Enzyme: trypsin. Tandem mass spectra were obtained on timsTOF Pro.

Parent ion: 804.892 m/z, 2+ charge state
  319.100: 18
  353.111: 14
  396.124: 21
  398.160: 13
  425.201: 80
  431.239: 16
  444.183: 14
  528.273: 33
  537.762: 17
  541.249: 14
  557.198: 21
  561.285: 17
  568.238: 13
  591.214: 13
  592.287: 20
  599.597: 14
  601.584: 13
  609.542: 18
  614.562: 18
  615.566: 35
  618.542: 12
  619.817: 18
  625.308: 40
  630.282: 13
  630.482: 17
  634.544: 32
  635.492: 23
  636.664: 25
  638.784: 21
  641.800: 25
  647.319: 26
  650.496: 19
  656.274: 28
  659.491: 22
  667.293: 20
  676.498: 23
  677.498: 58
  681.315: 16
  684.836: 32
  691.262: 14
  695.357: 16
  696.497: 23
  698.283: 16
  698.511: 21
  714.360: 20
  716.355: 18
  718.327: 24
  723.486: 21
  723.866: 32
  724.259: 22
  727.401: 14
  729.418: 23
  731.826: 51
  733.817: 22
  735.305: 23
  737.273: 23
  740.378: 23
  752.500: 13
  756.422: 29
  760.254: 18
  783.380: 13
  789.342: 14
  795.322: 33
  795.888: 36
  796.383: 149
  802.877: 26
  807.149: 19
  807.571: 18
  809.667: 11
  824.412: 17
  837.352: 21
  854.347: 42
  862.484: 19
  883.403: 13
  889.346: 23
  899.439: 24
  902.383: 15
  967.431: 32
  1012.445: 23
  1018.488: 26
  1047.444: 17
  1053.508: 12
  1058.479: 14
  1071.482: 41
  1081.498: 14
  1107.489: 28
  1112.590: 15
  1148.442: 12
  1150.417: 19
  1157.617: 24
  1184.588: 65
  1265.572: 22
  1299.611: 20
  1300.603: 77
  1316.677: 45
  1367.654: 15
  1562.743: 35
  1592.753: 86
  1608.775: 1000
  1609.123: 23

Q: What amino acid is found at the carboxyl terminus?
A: Tyrosine, i.e. Y.

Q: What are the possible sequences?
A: {"ELREQVNDSIDKY": "95%"}

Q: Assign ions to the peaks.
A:
425.201  y3
528.273  b4
625.308  y5
641.800  b11-NH3++
714.360  b12++
740.378  y12++
795.888  precursor-H2O++
796.383  precursor-NH3++
837.352  y7-NH3
967.431  b8-NH3
1053.508  b9-H2O
1081.498  y9
1184.588  b10
1299.611  b11
1608.775  precursor